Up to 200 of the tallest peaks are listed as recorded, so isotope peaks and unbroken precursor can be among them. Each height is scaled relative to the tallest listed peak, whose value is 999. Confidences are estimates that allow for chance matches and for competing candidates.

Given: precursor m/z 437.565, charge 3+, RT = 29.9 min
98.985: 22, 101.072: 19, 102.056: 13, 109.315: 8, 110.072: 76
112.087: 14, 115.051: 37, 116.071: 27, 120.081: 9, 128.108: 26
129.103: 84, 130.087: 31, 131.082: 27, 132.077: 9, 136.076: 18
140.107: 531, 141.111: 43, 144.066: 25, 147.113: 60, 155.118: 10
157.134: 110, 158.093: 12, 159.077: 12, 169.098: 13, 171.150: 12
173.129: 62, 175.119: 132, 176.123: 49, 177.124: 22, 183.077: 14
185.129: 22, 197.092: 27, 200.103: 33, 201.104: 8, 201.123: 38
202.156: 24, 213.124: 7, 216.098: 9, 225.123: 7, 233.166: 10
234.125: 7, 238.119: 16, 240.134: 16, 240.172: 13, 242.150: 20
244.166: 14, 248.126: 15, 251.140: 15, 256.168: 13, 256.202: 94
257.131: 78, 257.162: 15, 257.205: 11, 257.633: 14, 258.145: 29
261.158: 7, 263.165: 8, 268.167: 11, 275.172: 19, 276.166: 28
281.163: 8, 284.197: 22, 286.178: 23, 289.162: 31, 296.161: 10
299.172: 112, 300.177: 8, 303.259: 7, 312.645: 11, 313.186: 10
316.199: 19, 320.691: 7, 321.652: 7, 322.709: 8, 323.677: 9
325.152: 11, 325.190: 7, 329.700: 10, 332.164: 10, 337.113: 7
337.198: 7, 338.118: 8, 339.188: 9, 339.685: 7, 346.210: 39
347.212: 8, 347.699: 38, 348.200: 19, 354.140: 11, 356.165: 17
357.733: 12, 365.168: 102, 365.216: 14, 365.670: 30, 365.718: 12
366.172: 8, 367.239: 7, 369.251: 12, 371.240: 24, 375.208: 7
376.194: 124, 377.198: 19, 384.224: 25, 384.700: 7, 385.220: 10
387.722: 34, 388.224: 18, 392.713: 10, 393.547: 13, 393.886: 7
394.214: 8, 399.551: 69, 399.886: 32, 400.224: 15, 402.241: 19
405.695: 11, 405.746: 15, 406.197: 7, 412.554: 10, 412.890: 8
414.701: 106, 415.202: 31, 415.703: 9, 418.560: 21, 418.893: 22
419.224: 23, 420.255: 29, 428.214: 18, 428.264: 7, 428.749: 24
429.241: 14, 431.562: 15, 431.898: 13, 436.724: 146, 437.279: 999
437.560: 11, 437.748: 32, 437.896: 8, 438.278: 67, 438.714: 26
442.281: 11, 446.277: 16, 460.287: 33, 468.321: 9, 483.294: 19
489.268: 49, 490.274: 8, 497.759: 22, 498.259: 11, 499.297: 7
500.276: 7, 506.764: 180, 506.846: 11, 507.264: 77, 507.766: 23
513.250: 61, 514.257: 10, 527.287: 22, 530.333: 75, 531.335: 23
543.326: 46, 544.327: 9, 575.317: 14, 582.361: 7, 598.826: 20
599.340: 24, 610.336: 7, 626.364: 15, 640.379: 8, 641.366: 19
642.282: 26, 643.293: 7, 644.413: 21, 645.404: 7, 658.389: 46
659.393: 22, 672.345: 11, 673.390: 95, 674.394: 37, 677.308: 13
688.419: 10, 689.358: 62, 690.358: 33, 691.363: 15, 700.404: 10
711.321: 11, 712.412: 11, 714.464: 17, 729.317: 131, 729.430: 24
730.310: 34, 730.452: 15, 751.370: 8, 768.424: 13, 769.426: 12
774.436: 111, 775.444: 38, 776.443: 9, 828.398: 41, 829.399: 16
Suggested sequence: GGK[Propionyl]K[Propionyl]VSEHSGGR [90%]
PTMs: propionylation on K3 and propionylation on K4
Calculated mass: 1309.6739 Da
Backbone bonds with an ion: 10 of 11
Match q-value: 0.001
Protein match: Thioredoxin domain-containing protein 5 (TXNDC5, Q8NBS9)
Protein positions: 404-415
Protein's organism: Homo sapiens
Observed mass: 1309.673 Da
Order taken from the database: none
Fragment annotation:
- 506.76: y9^2+
- 175.12: y1
- 376.19: y4
- 299.17: b3
- 414.70: y8^2+
- 365.17: y7^2+
- 257.13: y5^2+
- 507.26: y9^2+ isotope
- 110.07: immonium H
- 399.55: y10^3+
- 513.25: y5
- 828.40: y8
- 115.05: b2
- 399.89: y10^3+ isotope
- 289.16: y3
- 415.20: y8^2+ isotope
- 365.67: y7^2+ isotope
- 419.22: y11^3+ 2nd isotope
- 507.77: y9^2+ 2nd isotope
- 418.89: y11^3+ isotope
- 497.76: y9-18^2+
- 418.56: y11^3+
- 598.83: y10^2+
- 242.15: b4^2+
- 377.20: y4 isotope
- 483.29: b4
- 356.17: y7-18^2+
- 829.40: y8 isotope
- 248.13: y5-18^2+
- 400.22: y10^3+ 2nd isotope
- 431.56: p-18^3+
- 112.09: immonium R-17
- 257.63: y5^2+ isotope
- 431.90: p-18^3+ isotope
- 102.06: immonium E
- 158.09: y1-17
- 312.65: y6-18^2+
- 498.26: y9-18^2+ isotope
- 405.70: y8-18^2+
- 711.32: y7-18
- 354.14: internal-SEH
- 514.26: y5 isotope
- 415.70: y8^2+ 2nd isotope
- 468.32: internal-K[Propionyl]K[Propionyl]V
- 366.17: y7^2+ 2nd isotope
- 300.18: b3 isotope
- 281.16: b3-18
- 582.36: b5
- 500.28: internal-K[Propionyl]VSE
- 321.65: y6^2+
- 406.20: y8-18^2+ isotope

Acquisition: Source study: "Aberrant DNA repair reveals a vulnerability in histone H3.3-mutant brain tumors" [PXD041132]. In terms of species, the sample is from Homo sapiens. The sample: strain: U2OS; material: cells (histone gel bands from total extract). Protease: trypsin. Spectra were recorded on Q Exactive HF using HCD fragmentation.